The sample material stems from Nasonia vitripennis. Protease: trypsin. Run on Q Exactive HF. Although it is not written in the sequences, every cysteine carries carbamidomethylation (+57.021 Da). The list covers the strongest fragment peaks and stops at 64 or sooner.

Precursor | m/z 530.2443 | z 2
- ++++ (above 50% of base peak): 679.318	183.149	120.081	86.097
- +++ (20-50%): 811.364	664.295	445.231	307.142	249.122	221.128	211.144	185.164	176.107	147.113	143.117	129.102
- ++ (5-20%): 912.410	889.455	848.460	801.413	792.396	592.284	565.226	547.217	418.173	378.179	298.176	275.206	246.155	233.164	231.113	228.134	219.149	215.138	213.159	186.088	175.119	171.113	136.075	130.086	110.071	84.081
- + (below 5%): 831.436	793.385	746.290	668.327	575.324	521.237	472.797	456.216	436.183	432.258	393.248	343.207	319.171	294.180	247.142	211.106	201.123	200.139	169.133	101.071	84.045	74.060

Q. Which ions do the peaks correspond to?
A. 147.113 = y(1) | 307.142 = y(2) | 436.183 = y(3) | 565.226 = y(4) | 664.295 = y(5) | 811.364 = y(6) | 912.410 = y(7) | 249.122 = b(2) | 129.102 = y(1)-18 | 130.086 = y(1)-17 | 418.173 = y(3)-18 | 547.217 = y(4)-18 | 231.113 = b(2)-18 | 378.179 = b(3)-18 | 221.128 = a(2) | 521.237 = precursor-18^2 | 74.060 = Imm-T | 84.045 = Imm-E-18 | 84.081 = Imm-K-17 | 120.081 = Imm-F

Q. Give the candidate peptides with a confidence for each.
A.
1. FTFVEECK (firm, 99%)

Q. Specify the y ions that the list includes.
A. y1, y2, y3, y4, y5, y6 and y7.

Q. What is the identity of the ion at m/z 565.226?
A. The ion observed at m/z 565.226 is y(4). It represents the last 4 residues (EECK), charge 1+.

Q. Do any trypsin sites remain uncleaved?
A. No missed cleavages.